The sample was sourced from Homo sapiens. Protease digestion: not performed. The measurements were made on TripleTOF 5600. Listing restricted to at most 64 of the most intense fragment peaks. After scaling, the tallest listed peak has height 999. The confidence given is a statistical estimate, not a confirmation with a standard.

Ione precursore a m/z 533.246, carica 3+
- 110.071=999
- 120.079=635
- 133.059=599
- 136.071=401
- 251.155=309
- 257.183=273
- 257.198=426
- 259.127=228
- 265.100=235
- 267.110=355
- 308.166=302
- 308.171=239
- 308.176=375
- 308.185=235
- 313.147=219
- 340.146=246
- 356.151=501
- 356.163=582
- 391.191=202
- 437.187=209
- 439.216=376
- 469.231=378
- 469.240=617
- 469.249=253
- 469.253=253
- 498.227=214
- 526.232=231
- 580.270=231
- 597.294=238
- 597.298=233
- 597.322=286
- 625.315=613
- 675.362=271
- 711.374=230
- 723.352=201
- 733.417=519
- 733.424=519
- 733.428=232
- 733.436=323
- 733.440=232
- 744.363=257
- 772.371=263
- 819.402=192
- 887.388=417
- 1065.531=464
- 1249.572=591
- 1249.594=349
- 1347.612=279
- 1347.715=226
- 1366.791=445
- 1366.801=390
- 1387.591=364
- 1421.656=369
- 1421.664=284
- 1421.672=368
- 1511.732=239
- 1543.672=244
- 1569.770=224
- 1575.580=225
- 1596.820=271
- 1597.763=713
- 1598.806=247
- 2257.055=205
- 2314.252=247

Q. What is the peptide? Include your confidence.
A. VAHMWFDNQIHEA
Chance of being right: 99%

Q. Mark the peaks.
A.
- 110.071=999 imm. H
- 120.079=635 imm. F
- 133.059=599 n/a
- 136.071=401 n/a
- 251.155=309 n/a
- 257.183=273 n/a
- 257.198=426 n/a
- 259.127=228 n/a
- 265.100=235 n/a
- 267.110=355 n/a
- 308.166=302 n/a
- 308.171=239 b3
- 308.176=375 n/a
- 308.185=235 n/a
- 313.147=219 b5(2+)
- 340.146=246 int. AHM
- 356.151=501 y3
- 356.163=582 n/a
- 391.191=202 n/a
- 437.187=209 n/a
- 439.216=376 b4
- 469.231=378 n/a
- 469.240=617 y4
- 469.249=253 n/a
- 469.253=253 n/a
- 498.227=214 n/a
- 526.232=231 n/a
- 580.270=231 y9(2+)
- 597.294=238 n/a
- 597.298=233 y5
- 597.322=286 n/a
- 625.315=613 n/a
- 675.362=271 n/a
- 711.374=230 n/a
- 723.352=201 n/a
- 733.417=519 n/a
- 733.424=519 n/a
- 733.428=232 n/a
- 733.436=323 n/a
- 733.440=232 n/a
- 744.363=257 a6
- 772.371=263 b6
- 819.402=192 n/a
- 887.388=417 b7
- 1065.531=464 n/a
- 1249.572=591 n/a
- 1249.594=349 n/a
- 1347.612=279 n/a
- 1347.715=226 n/a
- 1366.791=445 n/a
- 1366.801=390 n/a
- 1387.591=364 n/a
- 1421.656=369 n/a
- 1421.664=284 n/a
- 1421.672=368 n/a
- 1511.732=239 n/a
- 1543.672=244 n/a
- 1569.770=224 n/a
- 1575.580=225 n/a
- 1596.820=271 n/a
- 1597.763=713 n/a
- 1598.806=247 n/a
- 2257.055=205 n/a
- 2314.252=247 n/a